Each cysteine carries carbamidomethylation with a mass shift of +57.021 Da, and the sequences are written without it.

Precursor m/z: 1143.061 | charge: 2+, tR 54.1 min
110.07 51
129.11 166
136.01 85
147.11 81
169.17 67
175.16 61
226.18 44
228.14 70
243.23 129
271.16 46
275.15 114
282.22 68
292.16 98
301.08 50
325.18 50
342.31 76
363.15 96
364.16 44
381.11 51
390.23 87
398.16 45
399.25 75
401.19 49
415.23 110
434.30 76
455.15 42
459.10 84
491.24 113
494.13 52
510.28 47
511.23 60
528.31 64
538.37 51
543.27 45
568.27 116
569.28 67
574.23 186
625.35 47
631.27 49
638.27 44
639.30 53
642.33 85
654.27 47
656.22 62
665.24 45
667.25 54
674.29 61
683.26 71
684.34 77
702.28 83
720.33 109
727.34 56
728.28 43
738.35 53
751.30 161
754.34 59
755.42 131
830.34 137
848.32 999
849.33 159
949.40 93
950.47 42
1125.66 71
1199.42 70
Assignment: VKNQGDLPAYSYTPPYTDGAK (very strong, 99%)
Mods: none
Chemical formula: C103H153N25O34
Intensity explained: 50%
Cleavages seen: 12 of 20
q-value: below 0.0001
Measured neutral mass: 2284.107 Da
What each peak is: 848.32 y8, 129.11 y1-H2O, 751.30 y7, 849.33 y8+i, 830.34 y8-H2O, 755.42 b7, 275.15 y3, 491.24 y5, 949.40 y9, 390.23 y4, 136.01 imm. Y, 642.33 b6, 147.11 y1, 342.31 b3, 228.14 b2, 727.34 a7, 738.35 b7-NH3, 325.18 b3-NH3, 510.28 b5-NH3, 625.35 b6-NH3, 654.27 y6, 950.47 y9+i

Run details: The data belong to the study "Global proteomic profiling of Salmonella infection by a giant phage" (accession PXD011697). The sample analysed here came from Salmonella phage SPN3US. Experimental condition: material: cells; medium: M9CA medium with glucose. Enzyme used for proteolysis: trypsin. Spectra were acquired on Orbitrap Fusion Lumos. Fragments were measured at unit resolution, so match them within 0.5 m/z.